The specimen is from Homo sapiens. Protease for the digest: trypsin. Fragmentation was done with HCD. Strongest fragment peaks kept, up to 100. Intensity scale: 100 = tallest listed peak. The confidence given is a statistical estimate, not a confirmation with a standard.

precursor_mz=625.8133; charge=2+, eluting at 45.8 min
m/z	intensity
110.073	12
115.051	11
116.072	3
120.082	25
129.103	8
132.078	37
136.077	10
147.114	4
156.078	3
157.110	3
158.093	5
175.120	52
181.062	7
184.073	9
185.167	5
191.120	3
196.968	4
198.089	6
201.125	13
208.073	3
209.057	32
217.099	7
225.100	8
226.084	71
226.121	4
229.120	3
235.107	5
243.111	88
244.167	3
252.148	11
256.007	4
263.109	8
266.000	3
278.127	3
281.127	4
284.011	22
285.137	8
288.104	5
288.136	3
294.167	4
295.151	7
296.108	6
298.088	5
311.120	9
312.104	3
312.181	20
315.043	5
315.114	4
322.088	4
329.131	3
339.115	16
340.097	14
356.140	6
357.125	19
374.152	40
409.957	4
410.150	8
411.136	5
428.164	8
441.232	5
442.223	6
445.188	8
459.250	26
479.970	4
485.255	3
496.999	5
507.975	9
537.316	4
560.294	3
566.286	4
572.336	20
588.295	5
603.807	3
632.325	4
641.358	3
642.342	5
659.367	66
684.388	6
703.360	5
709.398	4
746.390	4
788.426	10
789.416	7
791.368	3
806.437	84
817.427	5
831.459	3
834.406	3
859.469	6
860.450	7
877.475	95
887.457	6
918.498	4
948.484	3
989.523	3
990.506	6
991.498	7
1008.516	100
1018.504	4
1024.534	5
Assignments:
175.120: y1
312.181: y2
459.250: y3
572.336: y4
659.367: y5
806.437: y6
877.475: y7
1008.516: y8
243.111: b2
374.152: b3
445.188: b4
157.110: y1-H2O
158.093: y1-NH3
294.167: y2-H2O
295.151: y2-NH3
442.223: y3-NH3
641.358: y5-H2O
642.342: y5-NH3
788.426: y6-H2O
789.416: y6-NH3
859.469: y7-H2O
860.450: y7-NH3
990.506: y8-H2O
991.498: y8-NH3
225.100: b2-H2O
226.084: b2-NH3
356.140: b3-H2O
357.125: b3-NH3
428.164: b4-NH3
201.125: internal-SL
285.137: internal-FH
485.255: internal-SLFH
110.073: imm H
120.082: imm F
Likeliest peptide: NQMAFSLFHR
Confidence: confident
Mods: none
Molecular formula: C56H83N17O14S
Bonds covered: 8 of 9
Neutral mass: 1249.612 Da
Residues the ladder does not order: N1-Q2